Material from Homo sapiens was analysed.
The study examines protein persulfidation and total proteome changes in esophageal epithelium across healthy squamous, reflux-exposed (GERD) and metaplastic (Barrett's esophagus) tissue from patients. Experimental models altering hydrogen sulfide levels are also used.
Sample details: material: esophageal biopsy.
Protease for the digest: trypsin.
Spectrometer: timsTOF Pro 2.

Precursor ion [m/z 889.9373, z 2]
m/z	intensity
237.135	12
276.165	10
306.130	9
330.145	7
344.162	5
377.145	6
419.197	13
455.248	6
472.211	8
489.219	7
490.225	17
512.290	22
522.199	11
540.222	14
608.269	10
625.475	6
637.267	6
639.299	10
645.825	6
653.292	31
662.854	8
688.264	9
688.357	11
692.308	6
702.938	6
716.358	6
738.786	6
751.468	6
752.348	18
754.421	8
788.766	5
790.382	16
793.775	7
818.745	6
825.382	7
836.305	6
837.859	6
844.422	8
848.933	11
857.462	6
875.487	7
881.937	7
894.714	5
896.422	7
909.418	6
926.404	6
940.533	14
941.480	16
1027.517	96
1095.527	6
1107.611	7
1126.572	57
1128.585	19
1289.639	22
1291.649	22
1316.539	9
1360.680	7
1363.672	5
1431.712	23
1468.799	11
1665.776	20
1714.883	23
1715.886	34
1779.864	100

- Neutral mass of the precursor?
  The neutral mass is 1777.860 Da, from (m/z − 1.00728) × 2.

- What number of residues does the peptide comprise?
  Its length is 16 residues.

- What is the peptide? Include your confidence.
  {"ISM(ox)AAYVSGELEHVTR": "very high, 99%"}

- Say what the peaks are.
  237.135 internal-HV, 276.165 y2, 330.145 b3-H2O, 377.145 internal-SM(ox)AA, 419.197 b4, 472.211 b5-H2O, 490.225 b5, 512.290 y4, 653.292 b6, 688.357 b7-CH4SO, 716.358 y13^2+, 752.348 b14^2+, 754.421 y6, 896.422 b9, 1027.517 y9, 1126.572 y10, 1289.639 y11, 1360.680 y12, 1431.712 y13, 1665.776 y15

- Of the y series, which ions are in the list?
  y2, y4, y6, y9, y10, y11, y12, y13 and y15.

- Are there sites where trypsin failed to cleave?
  It has none.

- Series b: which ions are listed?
  b4, b5, b6, b9 and b14.